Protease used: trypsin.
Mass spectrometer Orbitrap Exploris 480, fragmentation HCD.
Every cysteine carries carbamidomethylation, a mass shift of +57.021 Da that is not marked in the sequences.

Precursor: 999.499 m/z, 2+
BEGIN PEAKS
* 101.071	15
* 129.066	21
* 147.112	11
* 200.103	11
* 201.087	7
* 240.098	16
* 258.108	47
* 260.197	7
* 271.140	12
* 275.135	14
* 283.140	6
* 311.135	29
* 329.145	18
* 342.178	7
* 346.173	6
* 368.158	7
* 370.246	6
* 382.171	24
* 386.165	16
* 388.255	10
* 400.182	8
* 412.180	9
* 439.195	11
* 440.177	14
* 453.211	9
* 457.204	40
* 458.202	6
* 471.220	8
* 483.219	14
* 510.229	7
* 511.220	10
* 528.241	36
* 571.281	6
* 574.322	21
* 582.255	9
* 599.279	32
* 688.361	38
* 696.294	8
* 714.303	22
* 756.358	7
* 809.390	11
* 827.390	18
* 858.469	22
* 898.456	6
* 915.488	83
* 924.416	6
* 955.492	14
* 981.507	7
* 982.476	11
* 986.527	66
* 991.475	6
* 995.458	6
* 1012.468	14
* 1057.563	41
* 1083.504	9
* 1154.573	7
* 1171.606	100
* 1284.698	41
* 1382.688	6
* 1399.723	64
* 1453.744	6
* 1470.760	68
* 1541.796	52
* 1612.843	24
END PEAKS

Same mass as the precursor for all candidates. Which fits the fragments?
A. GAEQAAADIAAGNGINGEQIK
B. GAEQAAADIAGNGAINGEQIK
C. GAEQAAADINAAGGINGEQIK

GAEQAAADINAAGGINGEQIK (C).

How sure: 0.99
Peaks accounted for:
147.11 → y1+
260.20 → y2+
388.26 → y3+
574.32 → y5+
688.36 → y6+
858.47 → y8+
915.49 → y9+
986.53 → y10+
1057.56 → y11+
1171.61 → y12+
1284.70 → y13+
1399.72 → y14+
1470.76 → y15+
1541.80 → y16+
1612.84 → y17+
129.07 → b2+
258.11 → b3+
386.17 → b4+
457.20 → b5+
528.24 → b6+
599.28 → b7+
714.30 → b8+
827.39 → b9+
1012.47 → b11+
1083.50 → b12+
370.25 → y3-H2O+
898.46 → y9-NH3+
1154.57 → y12-NH3+
1382.69 → y14-NH3+
240.10 → b3-H2O+
368.16 → b4-H2O+
439.20 → b5-H2O+
440.18 → b5-NH3+
510.23 → b6-H2O+
511.22 → b6-NH3+
582.26 → b7-NH3+
696.29 → b8-H2O+
101.07 → a2+
571.28 → a7+
200.10 → int. QA
201.09 → int. AE
271.14 → int. QAA
311.14 → int. AEQ-H2O
329.15 → int. AEQ
342.18 → int. QAAA
400.18 → int. AEQA